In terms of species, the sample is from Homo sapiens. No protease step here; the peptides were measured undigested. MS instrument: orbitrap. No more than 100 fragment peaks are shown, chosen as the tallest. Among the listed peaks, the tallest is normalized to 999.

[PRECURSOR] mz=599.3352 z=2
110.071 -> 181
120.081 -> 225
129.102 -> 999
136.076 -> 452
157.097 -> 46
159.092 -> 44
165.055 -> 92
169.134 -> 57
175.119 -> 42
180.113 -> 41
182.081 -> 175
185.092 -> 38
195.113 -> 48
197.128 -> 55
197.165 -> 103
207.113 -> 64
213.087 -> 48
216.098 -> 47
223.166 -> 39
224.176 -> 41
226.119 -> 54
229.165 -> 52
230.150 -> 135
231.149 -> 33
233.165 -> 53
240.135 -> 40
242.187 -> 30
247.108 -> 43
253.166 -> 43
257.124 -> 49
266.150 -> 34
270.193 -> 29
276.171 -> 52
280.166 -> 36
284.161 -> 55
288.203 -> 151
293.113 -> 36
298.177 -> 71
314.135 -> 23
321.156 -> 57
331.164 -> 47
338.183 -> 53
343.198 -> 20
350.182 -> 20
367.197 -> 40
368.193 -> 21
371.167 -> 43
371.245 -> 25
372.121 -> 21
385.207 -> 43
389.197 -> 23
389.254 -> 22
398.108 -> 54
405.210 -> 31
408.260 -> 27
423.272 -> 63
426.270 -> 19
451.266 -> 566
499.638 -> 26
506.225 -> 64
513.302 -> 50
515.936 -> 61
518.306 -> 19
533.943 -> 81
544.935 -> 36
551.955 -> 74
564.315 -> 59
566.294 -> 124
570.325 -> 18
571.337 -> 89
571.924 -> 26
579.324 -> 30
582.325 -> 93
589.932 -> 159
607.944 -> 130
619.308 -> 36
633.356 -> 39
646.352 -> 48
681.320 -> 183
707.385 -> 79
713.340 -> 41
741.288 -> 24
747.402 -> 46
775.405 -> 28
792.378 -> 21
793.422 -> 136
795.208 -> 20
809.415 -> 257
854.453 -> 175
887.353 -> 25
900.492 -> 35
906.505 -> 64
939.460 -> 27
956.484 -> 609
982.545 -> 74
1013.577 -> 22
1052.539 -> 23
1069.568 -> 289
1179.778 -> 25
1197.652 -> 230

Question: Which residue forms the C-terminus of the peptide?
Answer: Tyrosine (Y).

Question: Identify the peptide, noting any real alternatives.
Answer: KLFKDDIRY - 99%

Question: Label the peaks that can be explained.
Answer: 120.081 = imm(F), 136.076 = imm(Y), 182.081 = y1, 224.176 = b2-18, 242.187 = b2, 321.156 = y2-17, 338.183 = y2, 371.245 = b3-18, 389.254 = b3, 405.210 = y6^2, 451.266 = y3, 506.225 = internal FKDD, 566.294 = y4, 681.320 = y5, 747.402 = b6, 809.415 = y6, 939.460 = y7-17, 956.484 = y7, 1052.539 = y8-17, 1069.568 = y8

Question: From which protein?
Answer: SUMO-activating enzyme subunit 2 (UBA2, Q9UBT2), residues 257 to 265.

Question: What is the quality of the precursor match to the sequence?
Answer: Expected m/z 599.3350; deviation +0.4 ppm.

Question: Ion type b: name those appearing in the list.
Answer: b2, b3 and b6.

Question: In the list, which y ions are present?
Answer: y1, y2, y3, y4, y5, y6, y7 and y8.